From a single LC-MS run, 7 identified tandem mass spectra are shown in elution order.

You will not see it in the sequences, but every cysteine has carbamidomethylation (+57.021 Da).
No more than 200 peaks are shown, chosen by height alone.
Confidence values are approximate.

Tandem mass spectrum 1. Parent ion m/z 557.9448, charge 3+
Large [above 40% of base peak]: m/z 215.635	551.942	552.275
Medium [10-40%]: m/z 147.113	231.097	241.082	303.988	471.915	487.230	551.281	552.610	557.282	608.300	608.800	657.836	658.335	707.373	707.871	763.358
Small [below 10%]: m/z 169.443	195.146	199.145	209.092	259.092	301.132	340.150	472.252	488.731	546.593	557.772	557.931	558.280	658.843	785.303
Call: EEVVNKPDREEAEK, probability 90%
PTMs: none; Calculated monoisotopic mass: 1670.8111 Da; Precursor mass error: +0.9 ppm; Backbone bonds with an ion: 6 of 13; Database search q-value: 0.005; Stretches of unproven order: P7-E13
Identified fragments:
ion	m/z
y1	147.11
y8++	487.23
y9++	551.28
y10++	608.30
y11++	657.84
y12++	707.37
y12+++	471.92
b2	259.09
b13++	763.36
b2-H2O	241.08
b3-H2O	340.15
a2	231.10
prec-H2O+++	551.94
prec-NH3+++	552.28
VV internal	199.15
y12+++ isotope	472.25
prec-NH3+++ isotope	552.61
y10++ isotope	608.80
y11++ isotope	658.34
y12++ isotope	707.87

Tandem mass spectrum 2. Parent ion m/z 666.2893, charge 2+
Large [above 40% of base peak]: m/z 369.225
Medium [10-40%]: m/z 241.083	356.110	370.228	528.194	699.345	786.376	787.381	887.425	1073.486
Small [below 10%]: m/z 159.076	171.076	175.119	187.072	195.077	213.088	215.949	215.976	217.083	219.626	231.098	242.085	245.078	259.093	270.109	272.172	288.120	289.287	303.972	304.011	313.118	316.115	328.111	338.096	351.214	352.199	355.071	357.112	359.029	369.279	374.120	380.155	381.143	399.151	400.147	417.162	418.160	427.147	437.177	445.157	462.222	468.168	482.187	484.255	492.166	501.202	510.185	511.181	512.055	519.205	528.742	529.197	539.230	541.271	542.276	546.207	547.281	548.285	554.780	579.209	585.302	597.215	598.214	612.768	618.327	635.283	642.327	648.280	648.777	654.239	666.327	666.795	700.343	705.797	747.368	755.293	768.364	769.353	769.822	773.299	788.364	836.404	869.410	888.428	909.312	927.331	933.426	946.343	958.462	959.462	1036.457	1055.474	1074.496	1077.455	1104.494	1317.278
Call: EEDATSGTGDPPR, probability 99%
PTMs: none; Calculated monoisotopic mass: 1330.5637 Da; Precursor mass error: +0.3 ppm; Backbone bonds with an ion: 11 of 12; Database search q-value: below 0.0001; Stretches of unproven order: none
Identified fragments:
ion	m/z
y1	175.12
y2	272.17
y3	369.23
y4	484.26
y5	541.27
y6	642.33
y7	699.35
y8	786.38
y9	887.43
y10	958.46
y11	1073.49
b2	259.09
b3	374.12
b4	445.16
b5	546.21
y3-H2O	351.21
y3-NH3	352.20
y8-H2O	768.36
y8-NH3	769.35
y9-H2O	869.41
y11-H2O	1055.47
y11-NH3++	528.74
b2-H2O	241.08
b3-H2O	356.11
b4-H2O	427.15
b5-H2O	528.19
b8-H2O	773.30
a2	231.10
a4	417.16
GT internal	159.08
DA internal	187.07
DP internal	213.09
ED-CO internal	217.08
ED internal	245.08
GDP internal	270.11
DAT internal	288.12
EDA internal	316.12
b2-H2O isotope	242.09
b3-H2O isotope	357.11
y3 isotope	370.23
b5-H2O isotope	529.20
y5 isotope	542.28
y7 isotope	700.34
y8 isotope	787.38
y9 isotope	888.43
y10 isotope	959.46
y11 isotope	1074.50

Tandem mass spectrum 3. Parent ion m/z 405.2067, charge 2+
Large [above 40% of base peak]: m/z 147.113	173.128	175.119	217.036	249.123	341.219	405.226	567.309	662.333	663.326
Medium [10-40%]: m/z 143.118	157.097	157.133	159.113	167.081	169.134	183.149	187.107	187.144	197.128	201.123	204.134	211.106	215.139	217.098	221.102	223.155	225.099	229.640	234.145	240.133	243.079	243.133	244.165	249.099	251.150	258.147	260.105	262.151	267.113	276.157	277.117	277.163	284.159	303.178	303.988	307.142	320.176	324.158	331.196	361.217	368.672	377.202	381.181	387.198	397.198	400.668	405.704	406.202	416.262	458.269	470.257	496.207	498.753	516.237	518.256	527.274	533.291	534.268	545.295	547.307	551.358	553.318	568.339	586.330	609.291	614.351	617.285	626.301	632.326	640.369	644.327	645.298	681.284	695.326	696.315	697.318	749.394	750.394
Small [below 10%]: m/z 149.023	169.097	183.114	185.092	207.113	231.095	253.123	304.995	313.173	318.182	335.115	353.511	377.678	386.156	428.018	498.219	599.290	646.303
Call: LSLDSM(ox)K, probability 90%
PTMs: oxidation on M6; Calculated monoisotopic mass: 808.4001 Da; Precursor mass error: -1.5 ppm; Backbone bonds with an ion: 4 of 6; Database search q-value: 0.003; Stretches of unproven order: L1-S2, S5-M6
Identified fragments:
ion	m/z
y1	147.11
y3	381.18
y4	496.21
y5	609.29
b2	201.12
y5-CH4SO	545.30
y6-CH4SO	632.33
b2-H2O	183.11
a2	173.13

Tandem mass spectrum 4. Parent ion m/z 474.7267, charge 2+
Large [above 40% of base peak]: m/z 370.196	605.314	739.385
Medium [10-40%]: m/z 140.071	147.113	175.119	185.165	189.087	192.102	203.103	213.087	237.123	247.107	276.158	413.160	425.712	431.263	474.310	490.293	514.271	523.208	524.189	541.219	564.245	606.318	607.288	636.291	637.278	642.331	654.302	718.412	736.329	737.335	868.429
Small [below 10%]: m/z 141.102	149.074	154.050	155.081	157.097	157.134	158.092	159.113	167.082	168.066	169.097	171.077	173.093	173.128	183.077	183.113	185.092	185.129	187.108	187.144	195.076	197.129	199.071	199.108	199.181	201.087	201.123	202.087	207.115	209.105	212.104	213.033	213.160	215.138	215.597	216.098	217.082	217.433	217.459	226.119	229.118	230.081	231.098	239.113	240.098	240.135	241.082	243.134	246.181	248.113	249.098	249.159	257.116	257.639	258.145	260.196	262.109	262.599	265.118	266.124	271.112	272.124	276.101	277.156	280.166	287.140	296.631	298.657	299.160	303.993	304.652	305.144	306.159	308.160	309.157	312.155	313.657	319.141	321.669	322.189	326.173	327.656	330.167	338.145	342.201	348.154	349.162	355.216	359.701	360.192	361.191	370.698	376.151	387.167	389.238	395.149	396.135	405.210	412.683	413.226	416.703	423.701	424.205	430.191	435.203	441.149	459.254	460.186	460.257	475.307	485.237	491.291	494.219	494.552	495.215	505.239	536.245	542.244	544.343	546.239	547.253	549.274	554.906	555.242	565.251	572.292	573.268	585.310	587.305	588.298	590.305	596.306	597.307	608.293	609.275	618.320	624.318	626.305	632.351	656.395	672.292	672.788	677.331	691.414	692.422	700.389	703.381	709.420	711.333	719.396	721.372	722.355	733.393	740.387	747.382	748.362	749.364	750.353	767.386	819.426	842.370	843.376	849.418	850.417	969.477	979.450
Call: EAALEEMR, probability 90%
PTMs: none; Calculated monoisotopic mass: 947.4382 Da; Precursor mass error: +0.6 ppm; Backbone bonds with an ion: 6 of 7; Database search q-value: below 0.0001; Stretches of unproven order: E1-A2
Identified fragments:
ion	m/z
y1	175.12
y2	306.16
y3	435.20
y4	564.25
y5	677.33
y6	748.36
b2	201.09
b3	272.12
y1-NH3	158.09
y4-H2O	546.24
y5-H2O++	330.17
b2-H2O	183.08
a2	173.09
y4 isotope	565.25
y6 isotope	749.36
Likely co-fragmented peptide: QHM(ox)QLLYTEPGATHTR (4+, m/z 475.48): b2 266.12, b3 413.16, y3 413.23, y4 514.27, b4 541.22, y5 585.31, y6 642.33, b5 654.30, y7 739.39, b6 767.39, y8 868.43, y9 969.48

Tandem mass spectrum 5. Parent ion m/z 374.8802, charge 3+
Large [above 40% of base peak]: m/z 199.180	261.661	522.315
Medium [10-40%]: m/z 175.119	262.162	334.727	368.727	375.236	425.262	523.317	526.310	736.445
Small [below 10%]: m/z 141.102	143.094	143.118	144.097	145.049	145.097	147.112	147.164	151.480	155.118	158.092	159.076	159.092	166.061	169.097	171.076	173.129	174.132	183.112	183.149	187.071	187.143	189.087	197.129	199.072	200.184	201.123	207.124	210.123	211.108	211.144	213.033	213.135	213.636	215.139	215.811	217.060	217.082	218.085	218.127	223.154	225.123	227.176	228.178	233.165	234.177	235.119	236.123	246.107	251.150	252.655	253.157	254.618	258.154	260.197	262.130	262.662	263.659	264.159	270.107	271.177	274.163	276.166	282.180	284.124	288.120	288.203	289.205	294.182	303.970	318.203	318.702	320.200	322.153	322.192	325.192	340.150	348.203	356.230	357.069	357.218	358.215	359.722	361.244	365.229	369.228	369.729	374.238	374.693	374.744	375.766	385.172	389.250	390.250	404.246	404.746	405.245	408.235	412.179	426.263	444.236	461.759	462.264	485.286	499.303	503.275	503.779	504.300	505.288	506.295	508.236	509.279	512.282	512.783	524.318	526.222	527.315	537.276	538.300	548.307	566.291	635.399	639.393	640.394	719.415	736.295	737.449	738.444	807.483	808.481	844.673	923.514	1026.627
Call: VTDAPIHITR, probability 99%
PTMs: none; Calculated monoisotopic mass: 1121.6193 Da; Precursor mass error: -0.5 ppm; Backbone bonds with an ion: 9 of 9; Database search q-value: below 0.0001; Stretches of unproven order: none
Identified fragments:
ion	m/z
y1	175.12
y2	276.17
y3	389.25
y4	526.31
y4++	263.66
y5	639.39
y5++	320.20
y6	736.45
y6++	368.73
y7	807.48
y7++	404.25
y8++	461.76
y9++	512.28
b2	201.12
y1-NH3	158.09
y2-H2O	258.15
y4-NH3	509.28
y6-NH3	719.42
y6-H2O++	359.72
y9-H2O++	503.28
b2-H2O	183.11
a2	173.13
TDA-H2O internal	270.11
API internal	282.18
DAP internal	284.12
TDA internal	288.12
PIH internal	348.20
TDAP internal	385.17
a2 isotope	174.13
y4++ isotope	264.16
y6++ isotope	369.23
y6++ 2nd isotope	369.73
y3 isotope	390.25
y7++ isotope	404.75
y7++ 2nd isotope	405.25
y8++ isotope	462.26
y9-H2O++ isotope	503.78
y9++ isotope	512.78
y4 isotope	527.32
y5 isotope	640.39
y6 isotope	737.45
y7 isotope	808.48

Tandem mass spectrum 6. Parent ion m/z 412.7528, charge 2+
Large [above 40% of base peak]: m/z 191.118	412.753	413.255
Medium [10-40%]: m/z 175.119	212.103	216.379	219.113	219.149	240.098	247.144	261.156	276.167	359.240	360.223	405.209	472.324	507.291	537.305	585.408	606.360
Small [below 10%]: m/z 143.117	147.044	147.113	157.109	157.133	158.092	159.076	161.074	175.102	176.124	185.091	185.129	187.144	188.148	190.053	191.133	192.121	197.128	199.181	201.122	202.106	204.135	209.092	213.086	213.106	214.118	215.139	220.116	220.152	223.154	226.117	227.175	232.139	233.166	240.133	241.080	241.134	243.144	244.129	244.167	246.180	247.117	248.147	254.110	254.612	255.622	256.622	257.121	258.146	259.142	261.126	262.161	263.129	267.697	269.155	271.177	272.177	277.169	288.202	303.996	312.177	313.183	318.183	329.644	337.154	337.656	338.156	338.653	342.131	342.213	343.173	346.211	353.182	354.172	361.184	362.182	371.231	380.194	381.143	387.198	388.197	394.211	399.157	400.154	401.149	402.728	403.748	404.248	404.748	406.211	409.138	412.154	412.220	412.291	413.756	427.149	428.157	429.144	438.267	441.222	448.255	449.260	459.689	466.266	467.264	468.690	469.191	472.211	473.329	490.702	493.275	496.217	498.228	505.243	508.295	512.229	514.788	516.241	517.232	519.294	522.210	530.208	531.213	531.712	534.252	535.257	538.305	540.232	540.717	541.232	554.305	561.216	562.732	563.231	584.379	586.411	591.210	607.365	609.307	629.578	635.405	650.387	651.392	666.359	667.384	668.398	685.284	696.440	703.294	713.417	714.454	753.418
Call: (pyro)-QQLLALR, probability 99%
PTMs: cyclisation to pyroglutamate on the N-terminus; Calculated monoisotopic mass: 823.4916 Da; Precursor mass error: -0.7 ppm; Backbone bonds with an ion: 5 of 6; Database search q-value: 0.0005; Stretches of unproven order: Q1-Q2
Identified fragments:
ion	m/z
y1	175.12
y2	288.20
y3	359.24
y4	472.32
y5	585.41
b2	240.10
b3	353.18
b4	466.27
b5	537.31
b6	650.39
y1-H2O	157.11
y1-NH3	158.09
y2-NH3	271.18
y3-NH3	342.21
y6-NH3	696.44
b4-H2O	448.26
b5-H2O	519.29
a2	212.10
prec-H2O++	403.75
prec++	412.75
y1 isotope	176.12
a2 isotope	213.11
y2-NH3 isotope	272.18
prec-H2O++ isotope	404.25
prec-H2O++ 2nd isotope	404.75
prec++ isotope	413.26
prec++ 2nd isotope	413.76
b4-H2O isotope	449.26
y4 isotope	473.33
b5 isotope	538.31
y5 isotope	586.41
b6 isotope	651.39
Likely co-fragmented peptide: AFVFVNK (2+, m/z 412.74): y1 147.11, b2 219.11, y2 261.16, b3 318.18, y3 360.22, y4 507.29, y5 606.36

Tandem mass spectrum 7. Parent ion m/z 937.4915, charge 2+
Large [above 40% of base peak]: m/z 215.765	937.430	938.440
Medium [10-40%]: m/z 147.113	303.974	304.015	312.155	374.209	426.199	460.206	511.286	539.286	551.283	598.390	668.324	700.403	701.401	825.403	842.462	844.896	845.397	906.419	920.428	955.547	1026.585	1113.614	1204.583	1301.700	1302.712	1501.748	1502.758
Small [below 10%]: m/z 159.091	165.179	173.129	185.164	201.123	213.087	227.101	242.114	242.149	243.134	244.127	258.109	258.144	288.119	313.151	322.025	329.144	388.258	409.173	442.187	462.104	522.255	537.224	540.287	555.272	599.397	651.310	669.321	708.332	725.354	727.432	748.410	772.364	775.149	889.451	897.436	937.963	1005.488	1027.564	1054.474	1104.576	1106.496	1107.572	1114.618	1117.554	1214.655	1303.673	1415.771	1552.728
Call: TASAELSTSALDEPLLQK, probability 99%
PTMs: none; Calculated monoisotopic mass: 1872.9680 Da; Precursor mass error: +0.2 ppm; Backbone bonds with an ion: 11 of 17; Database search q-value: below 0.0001; Stretches of unproven order: T1-E5, P14-L15, L16-Q17
Identified fragments:
ion	m/z
y1	147.11
y3	388.26
y5	598.39
y6	727.43
y7	842.46
y8	955.55
y9	1026.59
y10	1113.61
y11	1214.66
y12	1301.70
b5	460.21
y2-NH3	258.14
b3-H2O	242.11
b4-H2O	313.15
b5-H2O	442.19
b6-H2O	555.27
SAE internal	288.12
y5 isotope	599.40
y10 isotope	1114.62
y12 isotope	1302.71

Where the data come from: The biological source of the sample is Bos taurus. Experimental condition: material: testes parenchyma. Enzyme: trypsin. Acquisition details: instrument Q Exactive, fragmentation HCD.